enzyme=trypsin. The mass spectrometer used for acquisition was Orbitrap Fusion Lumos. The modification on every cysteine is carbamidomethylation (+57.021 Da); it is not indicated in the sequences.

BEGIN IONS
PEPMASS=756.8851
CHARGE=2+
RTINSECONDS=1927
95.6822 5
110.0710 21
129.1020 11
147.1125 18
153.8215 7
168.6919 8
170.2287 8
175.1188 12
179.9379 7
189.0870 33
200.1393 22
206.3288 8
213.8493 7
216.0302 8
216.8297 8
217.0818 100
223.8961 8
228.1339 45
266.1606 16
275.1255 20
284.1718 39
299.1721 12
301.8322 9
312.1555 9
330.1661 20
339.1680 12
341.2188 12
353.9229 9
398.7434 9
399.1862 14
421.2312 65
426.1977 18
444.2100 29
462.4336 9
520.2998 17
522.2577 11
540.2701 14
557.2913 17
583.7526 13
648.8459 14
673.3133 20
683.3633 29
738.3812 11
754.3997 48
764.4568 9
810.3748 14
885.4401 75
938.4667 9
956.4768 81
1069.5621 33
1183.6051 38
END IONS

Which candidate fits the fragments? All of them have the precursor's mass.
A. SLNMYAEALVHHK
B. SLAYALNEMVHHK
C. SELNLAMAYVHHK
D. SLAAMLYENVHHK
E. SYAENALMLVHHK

C, that is, SELNLAMAYVHHK.

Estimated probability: 0.99
Labelled peaks: imm(H) = 110.0710, y1-H2O = 129.1020, y1 = 147.1125, a2 = 189.0870, int. LN-CO = 200.1393, b2 = 217.0818, int. LN = 228.1339, y2-H2O = 266.1606, int. HH = 275.1255, y2 = 284.1718, int. NLA = 299.1721, b3-H2O = 312.1555, b3 = 330.1661, int. LNL = 341.2188, y3 = 421.2312, b4-H2O = 426.1977, b4 = 444.2100, y4 = 520.2998, b5-NH3 = 540.2701, b5 = 557.2913, y11++ = 648.8459, y5 = 683.3633, y6 = 754.3997, y7 = 885.4401, y8 = 956.4768, y9 = 1069.5621, y10 = 1183.6051